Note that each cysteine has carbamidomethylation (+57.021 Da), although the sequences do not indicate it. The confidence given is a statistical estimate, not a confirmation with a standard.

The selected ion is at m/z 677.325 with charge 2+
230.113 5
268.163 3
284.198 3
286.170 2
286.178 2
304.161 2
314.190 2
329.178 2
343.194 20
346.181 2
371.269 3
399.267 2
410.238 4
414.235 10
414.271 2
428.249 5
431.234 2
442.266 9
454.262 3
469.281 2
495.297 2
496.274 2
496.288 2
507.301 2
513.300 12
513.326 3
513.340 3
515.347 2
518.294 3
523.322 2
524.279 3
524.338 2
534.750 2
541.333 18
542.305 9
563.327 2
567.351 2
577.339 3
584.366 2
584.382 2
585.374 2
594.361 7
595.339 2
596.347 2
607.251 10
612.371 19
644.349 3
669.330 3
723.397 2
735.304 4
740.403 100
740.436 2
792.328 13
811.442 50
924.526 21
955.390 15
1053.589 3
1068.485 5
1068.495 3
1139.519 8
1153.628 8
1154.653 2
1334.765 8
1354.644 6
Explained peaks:
* 304.16 = y(2) +ER
* 607.25 = y(5) +GMD
* 735.30 = y(6) +Q
* 792.33 = y(7) +G
* 955.39 = y(8) +Y
* 1068.49 = y(9) +L
* 534.75 = y(9)^2+
* 1139.52 = y(10) +A
* 286.18 = b(3) +ITA
* 399.27 = b(4) +L
* 268.16 = b(3)-H2O
* 371.27 = a(4)
Peptide call: ITALYGQGMDER
Estimated probability: 90%
Theoretical neutral mass: 1352.6395 Da | Matched intensity: 15% | Cleavages seen: 7 of 11 | Organism: Caulobacter vibrioides
Probable co-eluting peptide: VVTQLAPTPVGNR (2+), giving y(3) 346.18, b(4) 428.25, b(5) 541.33, y(5) 542.31, b(6) 612.37, y(7) 740.40, y(8) 811.44, y(9) 924.53, y(11) 1153.63

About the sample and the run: The sample was obtained from Caulobacter vibrioides NA1000. Sample details: strain: NA1000; medium: PYE. Enzyme used for proteolysis: trypsin. The instrument used was timsTOF Pro.